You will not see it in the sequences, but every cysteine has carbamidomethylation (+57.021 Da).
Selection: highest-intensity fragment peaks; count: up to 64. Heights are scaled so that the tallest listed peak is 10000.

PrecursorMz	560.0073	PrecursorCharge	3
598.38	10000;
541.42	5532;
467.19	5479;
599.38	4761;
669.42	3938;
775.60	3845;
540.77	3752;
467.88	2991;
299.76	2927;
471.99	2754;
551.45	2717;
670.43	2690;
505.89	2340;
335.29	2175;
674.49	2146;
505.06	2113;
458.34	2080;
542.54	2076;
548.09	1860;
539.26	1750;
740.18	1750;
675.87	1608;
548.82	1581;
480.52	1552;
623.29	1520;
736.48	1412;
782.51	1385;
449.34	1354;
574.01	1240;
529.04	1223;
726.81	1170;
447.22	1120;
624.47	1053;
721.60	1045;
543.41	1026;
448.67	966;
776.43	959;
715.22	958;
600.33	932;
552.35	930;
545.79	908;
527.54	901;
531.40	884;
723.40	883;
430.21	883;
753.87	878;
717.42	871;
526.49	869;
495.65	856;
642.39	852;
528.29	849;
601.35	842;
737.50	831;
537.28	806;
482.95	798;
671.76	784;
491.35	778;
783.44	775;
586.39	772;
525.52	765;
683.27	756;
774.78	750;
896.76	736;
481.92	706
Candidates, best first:
* AGKPVGLICIAPALAAR: good, 90%
Mods: only the fixed ones; Error: +14.3 ppm; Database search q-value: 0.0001; Observed mass: 1677.000 Da; Order not fixed by the main ion series: A1-G2, K3-L7, P12-A13, L14-R17
Assignments: y4 = 430.21; b9^2 = 448.67; y9^2 = 471.99; b11^2 = 540.77; y6 = 598.38; y6 13C = 599.38; b7 = 623.29; y7 = 669.42; b8 = 736.48; b8 13C = 737.50; y15^2 = 775.60; y8 = 782.51; y8 13C = 783.44; b9 = 896.76

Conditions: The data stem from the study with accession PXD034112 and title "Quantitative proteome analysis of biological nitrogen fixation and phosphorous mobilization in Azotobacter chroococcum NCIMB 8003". The sample: organism: Azotobacter chroococcum; strain: NCIMB 8003; material: cells. The protein sample was treated with trypsin for digestion. These are CID spectra acquired on Orbitrap Fusion. Fragment masses are of low resolution, good to about 0.5 m/z.